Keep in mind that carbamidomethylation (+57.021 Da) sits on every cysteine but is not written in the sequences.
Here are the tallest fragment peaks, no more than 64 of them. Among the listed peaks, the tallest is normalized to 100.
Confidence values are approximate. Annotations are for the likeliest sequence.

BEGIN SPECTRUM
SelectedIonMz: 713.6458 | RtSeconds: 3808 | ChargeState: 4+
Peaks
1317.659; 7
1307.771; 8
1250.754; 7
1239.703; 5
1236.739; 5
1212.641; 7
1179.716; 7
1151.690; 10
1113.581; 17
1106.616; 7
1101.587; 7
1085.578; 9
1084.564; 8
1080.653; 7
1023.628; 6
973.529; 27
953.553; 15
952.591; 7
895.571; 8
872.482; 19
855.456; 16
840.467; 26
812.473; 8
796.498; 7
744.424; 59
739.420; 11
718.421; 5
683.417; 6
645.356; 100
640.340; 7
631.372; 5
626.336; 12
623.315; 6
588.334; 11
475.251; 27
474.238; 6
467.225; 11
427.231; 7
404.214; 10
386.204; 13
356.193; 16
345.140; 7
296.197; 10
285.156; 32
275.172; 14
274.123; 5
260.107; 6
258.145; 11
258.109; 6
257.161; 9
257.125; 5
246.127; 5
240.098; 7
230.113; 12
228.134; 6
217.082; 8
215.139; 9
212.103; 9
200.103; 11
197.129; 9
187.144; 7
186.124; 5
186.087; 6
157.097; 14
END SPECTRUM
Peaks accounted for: 157.097 is b2; 186.087 is int. AN; 187.144 is int. LT-CO; 197.129 is int. LT-H2O; 200.103 is int. QA; 212.103 is int. QT-H2O; 215.139 is int. LT; 217.082 is int. SE; 228.134 is int. VQ; 230.113 is int. QT; 240.098 is int. EQ-H2O; 257.125 is int. AAN; 257.161 is a3; 258.109 is int. EQ; 258.145 is y2-NH3; 275.172 is y2; 285.156 is b3; 345.140 is int. SEQ; 356.193 is b4; 386.204 is y3-H2O; 404.214 is y3; 427.231 is b5; 475.251 is y4; 588.334 is y5; 623.315 is b7-NH3; 640.340 is b7; 645.356 is y6; 718.421 is b14^2; 744.424 is y7; 855.456 is y8-NH3; 872.482 is y8; 973.529 is y9; 1084.564 is y10-NH3; 1101.587 is y10; 1106.616 is y20^2; 1236.739 is b12; 1307.771 is b13; 1317.659 is y12
Peptide candidates:
1. GVQAANVLLTRIAQVSEQTQVGLAEQK [99%]
Molecular formula: C122H211N37O41; Calculated mass: 2850.5563 Da; Precursor mass error: -0.8 ppm; Share of listed intensity explained: 71%; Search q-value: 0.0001; Measured neutral mass: 2850.554 Da; Order not shown by the fragments: G1-V2, N6-V7, L8-I12, S16-E17, Q26-K27

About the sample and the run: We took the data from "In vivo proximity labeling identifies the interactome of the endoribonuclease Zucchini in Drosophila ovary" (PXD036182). Species sampled: Drosophila melanogaster. TurboID proximity labeling in Drosophila ovaries was used to map the proximal proteome of the piRNA biogenesis endoribonuclease Zucchini (Zuc). Biotinylated peptides from ovaries expressing Zuc-TurboID were compared with a control TurboID construct, here a nuclear export signal (NES) TurboID. Ovaries lysed in SDS, acetone precipitated, urea denatured, reduced, alkylated, trypsin digested; biotinylated peptides enriched on streptavidin beads and eluted with acetonitrile/TFA; label-free LC-MS/MS on Orbitrap Eclipse. Conditions of this sample: material: ovary; genotype: transgenic Zucchini-TurboID; treatment: bait: Zucchini-TurboID; extract: streptavidin-enriched biotinylated peptides. Proteins were subjected to digestion with trypsin. Spectra were acquired by HCD fragmentation; the instrument was Orbitrap Eclipse.